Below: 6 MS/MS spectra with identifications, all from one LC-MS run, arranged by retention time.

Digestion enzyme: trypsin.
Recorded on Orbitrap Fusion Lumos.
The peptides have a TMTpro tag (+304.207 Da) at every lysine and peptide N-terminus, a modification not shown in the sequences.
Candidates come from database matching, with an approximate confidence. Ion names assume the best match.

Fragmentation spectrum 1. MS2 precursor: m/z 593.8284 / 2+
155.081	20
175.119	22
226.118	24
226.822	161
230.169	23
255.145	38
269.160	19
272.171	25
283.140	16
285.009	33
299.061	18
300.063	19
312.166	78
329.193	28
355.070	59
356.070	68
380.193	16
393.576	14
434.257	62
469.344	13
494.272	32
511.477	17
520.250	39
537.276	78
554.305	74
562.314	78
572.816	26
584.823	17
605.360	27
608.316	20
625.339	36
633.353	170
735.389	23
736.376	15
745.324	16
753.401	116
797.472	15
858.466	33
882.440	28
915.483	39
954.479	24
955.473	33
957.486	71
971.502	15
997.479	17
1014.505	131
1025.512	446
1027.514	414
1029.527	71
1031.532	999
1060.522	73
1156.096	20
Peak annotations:
175.119  y1
272.171  y2
329.193  y3
554.305  y5
625.339  y6
753.401  y7
434.257  b1
562.314  b2
633.353  b3
858.466  b5
915.483  b6
255.145  y2-NH3
312.166  y3-NH3
537.276  y5-NH3
608.316  y6-NH3
736.376  y7-NH3
605.360  a3
584.823  precursor-H2O^2+
283.140  internal PQG
380.193  internal PQGP
Top candidate: EQAPQGPR [0.99]

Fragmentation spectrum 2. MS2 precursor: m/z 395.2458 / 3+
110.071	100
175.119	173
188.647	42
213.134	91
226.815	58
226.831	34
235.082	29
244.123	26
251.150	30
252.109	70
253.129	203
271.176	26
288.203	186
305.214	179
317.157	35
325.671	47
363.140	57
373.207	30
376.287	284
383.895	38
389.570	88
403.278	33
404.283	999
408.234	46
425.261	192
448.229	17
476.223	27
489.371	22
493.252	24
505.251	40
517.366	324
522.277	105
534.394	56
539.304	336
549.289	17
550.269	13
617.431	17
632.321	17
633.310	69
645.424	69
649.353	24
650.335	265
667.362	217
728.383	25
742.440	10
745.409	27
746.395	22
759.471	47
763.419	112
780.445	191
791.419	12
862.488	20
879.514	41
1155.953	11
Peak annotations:
175.119  y1
288.203  y2
425.261  y3
213.134  y3^2+
539.304  y4
667.362  y5
780.445  y6
404.283  b1
517.366  b2
645.424  b3
759.471  b4
271.176  y2-NH3
408.234  y3-NH3
522.277  y4-NH3
650.335  y5-NH3
325.671  y5-NH3^2+
763.419  y6-NH3
742.440  b4-NH3
376.287  a1
489.371  a2
617.431  a3
389.570  precursor-NH3^3+
251.150  internal HL
252.109  internal NH
493.252  internal LQNH
110.071  imm H
305.214  tag ion
Top candidate: VLQNHLR [0.99]

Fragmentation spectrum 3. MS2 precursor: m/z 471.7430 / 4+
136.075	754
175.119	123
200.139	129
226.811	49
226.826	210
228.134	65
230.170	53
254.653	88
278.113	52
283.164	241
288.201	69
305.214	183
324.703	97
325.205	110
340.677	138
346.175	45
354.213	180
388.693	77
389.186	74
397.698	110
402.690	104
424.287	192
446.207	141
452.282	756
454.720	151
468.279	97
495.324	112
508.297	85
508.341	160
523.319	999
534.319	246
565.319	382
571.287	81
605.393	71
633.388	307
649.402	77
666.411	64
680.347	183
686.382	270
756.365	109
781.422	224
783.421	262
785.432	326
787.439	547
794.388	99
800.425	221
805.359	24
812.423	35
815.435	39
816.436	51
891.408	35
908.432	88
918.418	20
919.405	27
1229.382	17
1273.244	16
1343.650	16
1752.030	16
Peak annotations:
175.119  y1
288.201  y2
452.282  b1
523.319  b2
686.382  b3
800.425  b4
508.297  y4-CH4SO
565.319  y5-CH4SO
424.287  a1
495.324  a2
136.075  imm Y
305.214  tag ion
Top candidate: FAYNINNNGHM(ox)LR [0.98]

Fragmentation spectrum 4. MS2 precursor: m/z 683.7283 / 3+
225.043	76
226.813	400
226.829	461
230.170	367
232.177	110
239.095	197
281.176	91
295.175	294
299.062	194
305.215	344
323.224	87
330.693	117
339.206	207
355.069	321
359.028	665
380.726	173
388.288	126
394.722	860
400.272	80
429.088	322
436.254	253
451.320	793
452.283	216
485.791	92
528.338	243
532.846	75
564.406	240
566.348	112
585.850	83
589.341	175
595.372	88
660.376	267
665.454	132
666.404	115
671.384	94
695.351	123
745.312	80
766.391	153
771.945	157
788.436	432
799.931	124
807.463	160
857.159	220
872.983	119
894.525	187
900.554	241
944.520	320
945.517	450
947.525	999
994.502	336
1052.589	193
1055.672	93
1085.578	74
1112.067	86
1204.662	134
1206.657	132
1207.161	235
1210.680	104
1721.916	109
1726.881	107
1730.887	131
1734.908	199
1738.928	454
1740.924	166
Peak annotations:
451.320  y1
566.348  y2
1055.672  y4
528.338  y4^2+
585.850  y5^2+
771.945  y9^2+
807.463  y10^2+
436.254  b1
695.351  b4
766.391  b5
994.502  b7
799.931  b10^2+
305.215  tag ion
Top candidate: MAGMAIDGKDK [0.99]

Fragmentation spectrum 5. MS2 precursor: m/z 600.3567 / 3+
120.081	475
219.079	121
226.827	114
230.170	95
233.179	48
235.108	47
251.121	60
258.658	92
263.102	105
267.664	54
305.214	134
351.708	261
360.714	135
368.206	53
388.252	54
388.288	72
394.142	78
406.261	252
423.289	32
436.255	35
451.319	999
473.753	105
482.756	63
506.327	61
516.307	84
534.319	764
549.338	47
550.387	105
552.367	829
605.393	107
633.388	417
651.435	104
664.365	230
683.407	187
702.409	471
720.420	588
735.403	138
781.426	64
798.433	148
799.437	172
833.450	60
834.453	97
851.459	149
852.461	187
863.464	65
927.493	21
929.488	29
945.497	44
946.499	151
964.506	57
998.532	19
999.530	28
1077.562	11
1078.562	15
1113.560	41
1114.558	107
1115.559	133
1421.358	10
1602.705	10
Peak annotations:
451.319  y1
550.387  y2
651.435  y3
436.255  b1
549.338  b2
664.365  b3
735.403  b4
863.464  b5
964.506  b6
946.499  b6-H2O
305.214  tag ion
Top candidate: MLDAQTIATVK [0.99]

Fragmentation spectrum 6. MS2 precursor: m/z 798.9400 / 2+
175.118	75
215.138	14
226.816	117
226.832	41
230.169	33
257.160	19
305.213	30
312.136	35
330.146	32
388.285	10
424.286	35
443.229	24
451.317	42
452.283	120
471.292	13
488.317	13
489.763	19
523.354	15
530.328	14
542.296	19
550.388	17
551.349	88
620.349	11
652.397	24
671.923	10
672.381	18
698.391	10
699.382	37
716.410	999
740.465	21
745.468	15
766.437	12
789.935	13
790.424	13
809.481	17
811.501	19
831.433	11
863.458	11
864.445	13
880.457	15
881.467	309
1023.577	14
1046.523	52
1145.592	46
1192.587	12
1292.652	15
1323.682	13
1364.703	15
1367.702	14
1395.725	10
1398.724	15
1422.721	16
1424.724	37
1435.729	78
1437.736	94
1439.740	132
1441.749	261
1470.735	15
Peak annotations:
175.118  y1
488.317  y4
716.410  y6
831.433  y7
1046.523  y9
1145.592  y10
452.283  b1
551.349  b2
652.397  b3
766.437  b4
881.467  b5
1323.682  b9
257.160  y2-NH3
471.292  y4-NH3
698.391  y6-H2O
699.382  y6-NH3
863.458  b5-H2O
864.445  b5-NH3
1192.587  b8-H2O
424.286  a1
523.354  a2
789.935  precursor-H2O^2+
790.424  precursor-NH3^2+
215.138  internal TL
312.136  internal PMT-H2O
330.146  internal PMT
443.229  internal PMTL
542.296  internal PMTLV
305.213  tag ion
Top candidate: FVTNDPMTLVR [0.99]